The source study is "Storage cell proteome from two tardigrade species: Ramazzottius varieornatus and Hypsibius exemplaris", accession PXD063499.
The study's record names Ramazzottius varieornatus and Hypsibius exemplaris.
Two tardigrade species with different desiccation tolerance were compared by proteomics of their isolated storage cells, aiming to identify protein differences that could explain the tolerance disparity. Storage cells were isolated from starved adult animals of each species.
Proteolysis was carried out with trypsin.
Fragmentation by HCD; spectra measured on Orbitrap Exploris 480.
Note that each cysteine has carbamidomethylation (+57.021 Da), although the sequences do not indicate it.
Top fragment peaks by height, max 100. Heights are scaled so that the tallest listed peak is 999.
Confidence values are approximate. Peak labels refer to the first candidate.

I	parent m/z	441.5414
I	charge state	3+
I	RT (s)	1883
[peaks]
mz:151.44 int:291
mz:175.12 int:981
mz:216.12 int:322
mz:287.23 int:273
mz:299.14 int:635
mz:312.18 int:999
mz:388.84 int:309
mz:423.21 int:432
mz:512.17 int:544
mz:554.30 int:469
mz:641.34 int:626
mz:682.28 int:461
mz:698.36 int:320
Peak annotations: y1+ +R at 175.12 | y2+ +H at 312.18 | y4+ +LE at 554.30 | y5+ +S at 641.34 | y6+ +G at 698.36 | b5+ at 512.17 | b7+ +LG at 682.28 | y3-H2O+ at 423.21
Assignment: GSHDDLGSLEHR [0.99]
Chemical formula: C53H83N19O21; Mass error: +1.0 ppm; Backbone bonds with an ion: 6 of 11; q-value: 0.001; Organism: Ramazzottius varieornatus; Residues the ladder does not order: G1-D5, L9-E10